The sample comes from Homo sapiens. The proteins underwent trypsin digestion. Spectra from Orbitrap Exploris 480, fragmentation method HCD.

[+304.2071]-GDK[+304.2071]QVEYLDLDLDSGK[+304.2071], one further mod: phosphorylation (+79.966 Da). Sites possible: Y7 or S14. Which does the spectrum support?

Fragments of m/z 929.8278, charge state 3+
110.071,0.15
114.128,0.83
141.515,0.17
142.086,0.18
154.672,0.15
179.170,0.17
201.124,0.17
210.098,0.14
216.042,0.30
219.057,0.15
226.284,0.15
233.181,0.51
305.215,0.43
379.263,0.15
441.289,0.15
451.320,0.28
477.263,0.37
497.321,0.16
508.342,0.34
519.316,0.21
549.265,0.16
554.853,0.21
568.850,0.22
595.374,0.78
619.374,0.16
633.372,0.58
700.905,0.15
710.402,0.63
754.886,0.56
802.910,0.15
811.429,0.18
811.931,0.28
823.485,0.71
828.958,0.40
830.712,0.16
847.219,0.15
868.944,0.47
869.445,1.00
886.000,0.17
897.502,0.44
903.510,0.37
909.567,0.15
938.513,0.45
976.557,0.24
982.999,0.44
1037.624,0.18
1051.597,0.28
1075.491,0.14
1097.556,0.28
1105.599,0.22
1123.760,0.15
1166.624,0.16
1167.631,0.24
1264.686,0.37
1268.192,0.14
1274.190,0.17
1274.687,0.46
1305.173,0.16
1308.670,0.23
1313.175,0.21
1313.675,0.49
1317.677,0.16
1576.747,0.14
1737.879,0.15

What is seen for y3 at 595.374, y4 at 710.402 and y5 at 823.485 fits Y7 and does not fit S14. The modification is placed on Y7, which gives [+304.2071]-GDK[+304.2071]QVEY[+79.9663]LDLDLDSGK[+304.2071].

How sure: almost certain
Marked peaks:
* 451.320 = y1
* 508.342 = y2
* 595.374 = y3
* 710.402 = y4
* 823.485 = y5
* 938.513 = y6
* 1051.597 = y7
* 1166.624 = y8
* 477.263 = b2
* 909.567 = b3
* 1037.624 = b4
* 519.316 = b4++
* 568.850 = b5++
* 633.372 = b6++
* 754.886 = b7++
* 811.429 = b8++
* 868.944 = b9++
* 982.999 = b11++
* 802.910 = b8-NH3++
* 216.042 = imm. Y(ph)
* 305.215 = tag ion
* 811.931 = b8++ M+1